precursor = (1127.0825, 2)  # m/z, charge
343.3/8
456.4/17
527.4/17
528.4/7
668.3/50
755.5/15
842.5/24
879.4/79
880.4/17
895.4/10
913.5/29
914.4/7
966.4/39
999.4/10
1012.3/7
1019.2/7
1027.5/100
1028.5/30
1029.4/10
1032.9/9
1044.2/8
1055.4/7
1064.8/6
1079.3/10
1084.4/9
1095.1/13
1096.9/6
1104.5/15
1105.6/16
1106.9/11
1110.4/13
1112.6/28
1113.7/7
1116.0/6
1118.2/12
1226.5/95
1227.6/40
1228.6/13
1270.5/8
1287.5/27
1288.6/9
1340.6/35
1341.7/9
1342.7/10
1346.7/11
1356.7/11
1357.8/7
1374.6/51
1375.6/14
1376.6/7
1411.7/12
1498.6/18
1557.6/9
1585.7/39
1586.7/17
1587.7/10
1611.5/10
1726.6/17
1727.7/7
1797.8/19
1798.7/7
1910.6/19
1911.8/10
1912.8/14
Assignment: (+229.16)-ILAC(+125.05)SANPYSPNPPAEVR
Confidence: firm, 99%
Alternative assignments: none
Theoretical neutral mass: 2252.1462 Da
Error: +1.9 ppm
Matched intensity: 81%
Bonds covered: 10 of 17
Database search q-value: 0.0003
Source protein: F-box/LRR-repeat protein 4 (Fbxl4, Q8BH70)
Precursor neutral mass: 2252.150 Da
Residues whose order the peaks leave open: P8-Y9, P11-N12, P13-R18
Peak assignments: b1 (343.3); b2 (456.4); b3 (527.4); b3 13C (528.4); y6 (668.3); b4 (755.5); b5 (842.5); y8 (879.4); y8 13C (880.4); b6-H2O (895.4); b6 (913.5); b6 13C (914.4); y9 (966.4); a7 (999.4); b7 (1027.5); b7 13C (1028.5); y10-NH3 (1112.6); y10-NH3 13C (1113.7); p-H2O(2+) (1118.2); y11 (1226.5); y11 13C (1227.6); b9-NH3 (1270.5); b9 (1287.5); b9 13C (1288.6); y12 (1340.6); y12 13C (1341.7); a10 (1346.7); b10-H2O (1356.7); b10-H2O 13C (1357.8); b10 (1374.6); b10 13C (1375.6); y13 (1411.7); y14 (1498.6); b12 (1585.7); b12 13C (1586.7); y15 (1726.6); y15 13C (1727.7); y16 (1797.8); y16 13C (1798.7); y17 (1910.6); y17 13C (1911.8)

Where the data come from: The sample originates from Mus musculus. Proteins were proteolysed with trypsin. Instrument: LTQ Orbitrap Velos (fragmentation by CID). Fragments were measured at unit resolution, so match them within 0.5 m/z.